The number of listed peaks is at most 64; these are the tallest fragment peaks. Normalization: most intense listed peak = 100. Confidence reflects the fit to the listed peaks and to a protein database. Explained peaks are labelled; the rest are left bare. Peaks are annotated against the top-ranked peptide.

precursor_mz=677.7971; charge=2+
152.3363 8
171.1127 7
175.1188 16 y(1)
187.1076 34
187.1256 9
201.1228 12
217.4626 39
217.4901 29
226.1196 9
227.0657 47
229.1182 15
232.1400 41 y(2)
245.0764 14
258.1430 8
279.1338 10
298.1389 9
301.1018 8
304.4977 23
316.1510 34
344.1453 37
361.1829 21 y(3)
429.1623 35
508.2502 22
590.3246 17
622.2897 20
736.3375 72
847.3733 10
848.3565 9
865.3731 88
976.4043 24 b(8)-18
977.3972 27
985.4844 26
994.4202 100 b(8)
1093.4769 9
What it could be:
#1 FMVNQMENEGR (fairly high, 90%)
Mods: none | Calculated mass: 1353.5806 Da | Precursor mass error: -0.7 ppm | Matched intensity: 23% | Bonds covered: 3 of 10 | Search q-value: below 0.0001 | Source protein: A-kinase anchor protein SPHKAP (SPHKAP, Q2M3C7) | Location: 1132-1142 | Species: Homo sapiens | Order not fixed by the main ion series: F1-N8

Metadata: The sample derives from Homo sapiens. Sample conditions: material: cells; extract: streptavidin pull-down of biotinylated proteins. Enzymatic digestion was performed using trypsin. Mass spectrometer used: Q Exactive HF. Where isotope peaks gave a fragment's charge, it was converted to its singly charged m/z.